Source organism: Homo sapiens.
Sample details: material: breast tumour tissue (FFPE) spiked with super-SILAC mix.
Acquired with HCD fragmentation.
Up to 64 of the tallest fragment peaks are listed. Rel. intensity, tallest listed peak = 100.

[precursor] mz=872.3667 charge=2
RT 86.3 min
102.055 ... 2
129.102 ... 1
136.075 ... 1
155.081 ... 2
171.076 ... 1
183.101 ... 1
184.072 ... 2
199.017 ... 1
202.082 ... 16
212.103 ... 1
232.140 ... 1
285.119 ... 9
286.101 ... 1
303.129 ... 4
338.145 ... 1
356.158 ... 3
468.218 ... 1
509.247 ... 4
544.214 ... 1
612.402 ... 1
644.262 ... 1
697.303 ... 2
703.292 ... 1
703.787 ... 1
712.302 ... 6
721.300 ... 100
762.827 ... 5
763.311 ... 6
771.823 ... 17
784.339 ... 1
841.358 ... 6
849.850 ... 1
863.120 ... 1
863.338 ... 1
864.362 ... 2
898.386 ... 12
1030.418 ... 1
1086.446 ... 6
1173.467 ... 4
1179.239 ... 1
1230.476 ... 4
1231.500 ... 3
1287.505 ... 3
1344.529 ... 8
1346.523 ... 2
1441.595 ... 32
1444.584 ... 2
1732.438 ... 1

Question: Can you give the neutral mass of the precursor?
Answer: First m/z − 1.00728, then × 2: 1742.719 Da.

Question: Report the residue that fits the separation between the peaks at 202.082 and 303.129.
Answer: The step is 101.047; threonine (T) has residue mass 101.048 and matches it.

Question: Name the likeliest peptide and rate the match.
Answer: NSTPGGGSGMGGSGMGGYGR
Est. probability: 0.99

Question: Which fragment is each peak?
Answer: 232.140 y2, 509.247 y5, 697.303 y7, 784.339 y8, 841.358 y9, 898.386 y10, 1086.446 y12, 1173.467 y13, 1230.476 y14, 1287.505 y15, 644.262 y15(2+), 1344.529 y16, 1441.595 y17, 721.300 y17(2+), 771.823 y18(2+), 202.082 b2, 303.129 b3, 712.302 y17-18(2+), 762.827 y18-18(2+), 763.311 y18-17(2+), 184.072 b2-18, 285.119 b3-18, 286.101 b3-17, 155.081 int PG, 212.103 int PGG, 356.158 int PGGGS, 136.075 immonium Y

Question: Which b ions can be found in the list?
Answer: b2 and b3.

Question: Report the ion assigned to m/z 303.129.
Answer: The peak at m/z 303.129 is b3: the first 3 residues (NST), charge 1+.

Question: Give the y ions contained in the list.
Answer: y2, y5, y7, y8, y9, y10, y12, y13, y14, y15, y16, y17 and y18.